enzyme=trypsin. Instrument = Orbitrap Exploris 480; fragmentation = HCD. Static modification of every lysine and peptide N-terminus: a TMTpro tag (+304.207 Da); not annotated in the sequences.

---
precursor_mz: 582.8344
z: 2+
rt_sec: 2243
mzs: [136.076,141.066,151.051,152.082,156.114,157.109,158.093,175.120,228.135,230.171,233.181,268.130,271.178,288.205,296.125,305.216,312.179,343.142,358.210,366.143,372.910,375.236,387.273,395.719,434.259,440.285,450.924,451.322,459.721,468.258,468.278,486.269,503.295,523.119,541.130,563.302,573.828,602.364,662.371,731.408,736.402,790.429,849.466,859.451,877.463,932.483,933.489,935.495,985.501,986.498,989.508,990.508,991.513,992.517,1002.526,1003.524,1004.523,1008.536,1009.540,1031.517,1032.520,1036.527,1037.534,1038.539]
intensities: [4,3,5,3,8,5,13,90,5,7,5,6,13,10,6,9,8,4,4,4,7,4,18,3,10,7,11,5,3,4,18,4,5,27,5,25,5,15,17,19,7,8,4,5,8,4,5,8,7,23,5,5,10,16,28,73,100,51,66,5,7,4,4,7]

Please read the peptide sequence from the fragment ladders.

Precursor: m/z 582.8344; charge: 2+; neutral mass: 1163.654 Da.

From a start of water plus a proton (19.018), the y ions read from the C-terminal end:
y1 175.120: +156.102 = R
y2 288.205: +113.085 = L/I
y3 375.236: +87.031 = S
y4 503.295: +128.059 = Q
y5 602.364: +99.069 = V
y6 731.408: +129.044 = E
Remaining mass between the last y ion and MH+: 433.25 = E with the terminal +304.21

b series read N-terminus first; origin at a proton (1.007):
b1 434.259: +433.252 = E with the terminal +304.21
b2 563.302: +129.043 = E
b3 662.371: +99.069 = V
b4 790.429: +128.058 = Q
b5 877.463: +87.034 = S
From the final b ion to the whole peptide (MH+ minus water): 269.19 = a gap, perhaps L/I + R

Match = EEVQSLR, mass (calc.) = 1163.647 Da. The ladders do not distinguish L from I.

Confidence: fairly high
Next best: EEVQSIR [very low]
Annotation (best match): 157.11 -> y1-H2O; 158.09 -> y1-NH3; 175.12 -> y1; 271.18 -> y2-NH3; 288.21 -> y2; 305.22 -> whole tag; 358.21 -> y3-NH3; 375.24 -> y3; 434.26 -> b1; 486.27 -> y4-NH3; 503.30 -> y4; 563.30 -> b2; 573.83 -> precursor-H2O^2+; 602.36 -> y5; 662.37 -> b3; 731.41 -> y6; 790.43 -> b4; 849.47 -> a5; 859.45 -> b5-H2O; 877.46 -> b5